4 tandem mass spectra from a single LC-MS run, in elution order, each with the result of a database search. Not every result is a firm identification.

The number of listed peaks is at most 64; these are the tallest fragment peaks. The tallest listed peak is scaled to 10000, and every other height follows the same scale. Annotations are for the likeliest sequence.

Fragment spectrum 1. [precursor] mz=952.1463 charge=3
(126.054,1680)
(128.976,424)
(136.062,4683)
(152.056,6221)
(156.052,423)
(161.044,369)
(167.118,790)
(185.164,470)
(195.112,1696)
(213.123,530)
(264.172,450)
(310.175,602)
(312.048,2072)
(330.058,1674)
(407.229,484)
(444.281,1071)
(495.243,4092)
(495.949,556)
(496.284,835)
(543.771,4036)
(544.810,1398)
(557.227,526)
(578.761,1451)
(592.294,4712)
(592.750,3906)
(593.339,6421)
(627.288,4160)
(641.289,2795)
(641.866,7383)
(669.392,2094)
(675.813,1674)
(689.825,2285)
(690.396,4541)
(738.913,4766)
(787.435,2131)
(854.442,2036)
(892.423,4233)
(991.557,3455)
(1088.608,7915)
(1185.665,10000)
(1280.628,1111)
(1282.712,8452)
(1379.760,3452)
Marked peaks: 444.281 y4; 669.392 y6; 991.557 y9; 496.284 y9^2+; 1088.608 y10; 544.810 y10^2+; 1185.665 y11; 593.339 y11^2+; 1282.712 y12; 641.866 y12^2+; 1379.760 y13; 690.396 y13^2+; 738.913 y14^2+; 787.435 y15^2+; 592.750 b10^2+; 641.289 b11^2+; 689.825 b12^2+; 892.423 b8-98; 495.243 b9-98^2+; 543.771 b10-98^2+; 592.294 b11-98^2+; 1280.628 b12-98; 185.164 a2; 167.118 int. PP-28; 195.112 int. PP
Putative IDs:
#1 VISHDRDS[Phospho]PPPPPPPPPPPQPQPSLK | 0.70
#2 VIS[Phospho]HDRDSPPPPPPPPPPPQPQPSLK | 0.20
The peaks do not settle the modification site.

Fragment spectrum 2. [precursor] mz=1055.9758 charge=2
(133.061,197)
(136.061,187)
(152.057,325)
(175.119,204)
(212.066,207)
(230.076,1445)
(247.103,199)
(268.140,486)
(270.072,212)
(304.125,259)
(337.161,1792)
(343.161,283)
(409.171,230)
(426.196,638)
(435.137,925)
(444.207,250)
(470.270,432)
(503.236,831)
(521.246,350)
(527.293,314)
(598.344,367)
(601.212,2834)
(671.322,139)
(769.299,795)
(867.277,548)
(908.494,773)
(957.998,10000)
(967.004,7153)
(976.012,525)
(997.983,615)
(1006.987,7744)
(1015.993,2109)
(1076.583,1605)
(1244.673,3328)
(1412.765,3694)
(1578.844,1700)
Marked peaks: 175.119 y1; 470.270 y4; 527.293 y5; 908.494 y10; 1076.583 y12; 1244.673 y14; 1412.765 y16; 268.140 b2; 435.137 b3; 867.277 b7; 1578.844 y18-98; 337.161 b3-98; 601.212 b5-98; 769.299 b7-98; 1006.987 precursor-98^2+
Putative IDs:
#1 [Gln->pyro-Glu]-QRS[Phospho]PS[Phospho]PAPAPAPAAAAGPPTR | 0.90
Modified residues: cyclisation to pyroglutamate on the N-terminus, phosphorylation on S3 and phosphorylation on S5 | Cleavages seen: 9 of 20

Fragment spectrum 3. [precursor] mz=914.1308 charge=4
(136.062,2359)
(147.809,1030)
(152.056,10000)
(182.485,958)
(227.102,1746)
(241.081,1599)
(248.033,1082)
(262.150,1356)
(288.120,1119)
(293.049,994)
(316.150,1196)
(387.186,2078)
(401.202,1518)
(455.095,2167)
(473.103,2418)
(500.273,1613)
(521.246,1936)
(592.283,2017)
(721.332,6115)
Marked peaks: 262.150 y2; 521.246 y4; 592.283 y5; 721.332 y6; 316.150 b3; 387.186 b4; 500.273 b5; 288.120 int. TDA; 401.202 int. TDAL
Putative IDs:
#1 VTDALPEPEPPGAM[Oxidation]AAS[Phospho]EDEEEEEEALEAMQSR | 0.60

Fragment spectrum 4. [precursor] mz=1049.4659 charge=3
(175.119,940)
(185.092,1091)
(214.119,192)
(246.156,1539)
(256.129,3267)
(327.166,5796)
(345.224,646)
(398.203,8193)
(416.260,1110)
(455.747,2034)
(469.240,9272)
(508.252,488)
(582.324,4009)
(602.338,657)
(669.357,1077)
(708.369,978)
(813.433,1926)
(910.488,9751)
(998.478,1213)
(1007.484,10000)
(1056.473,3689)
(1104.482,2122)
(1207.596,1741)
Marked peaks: 175.119 y1; 246.156 y2; 345.224 y3; 416.260 y4; 602.338 y5; 813.433 y8; 910.488 y9; 455.747 y9^2+; 1056.473 y26^2+; 185.092 b2; 256.129 b3; 327.166 b4; 398.203 b5; 469.240 b6; 582.324 b7; 669.357 b8; 1207.596 y14-98; 1007.484 y26-98^2+; 708.369 b9-18; 214.119 int. AAA
Putative IDs:
#1 [Acetyl]-AAAAAALSGAGT[Phospho]PPAGGGAGGGGAGGGGS[Phospho]PPGGWAVAR | 0.85
#2 [Acetyl]-AAAAAALS[Phospho]GAGTPPAGGGAGGGGAGGGGS[Phospho]PPGGWAVAR | 0.05
The peaks do not settle the modification site.
Modified residues: acetylation on the N-terminus, phosphorylation on T12 and phosphorylation on S29 | Cleavages seen: 15 of 37

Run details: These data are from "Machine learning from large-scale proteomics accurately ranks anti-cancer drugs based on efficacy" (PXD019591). The sample was prepared from Homo sapiens. Urea lysis, trypsin digestion, Oasis HLB desalting, TiO2 phosphopeptide enrichment; LC-MS/MS on Dionex UltiMate 3000 with Q Exactive Plus, 60 min gradient, data-dependent HCD acquisition. Sample details: material: cancer cell line. The enzyme used for digestion was trypsin. What were the spectra measured on? Q Exactive Plus.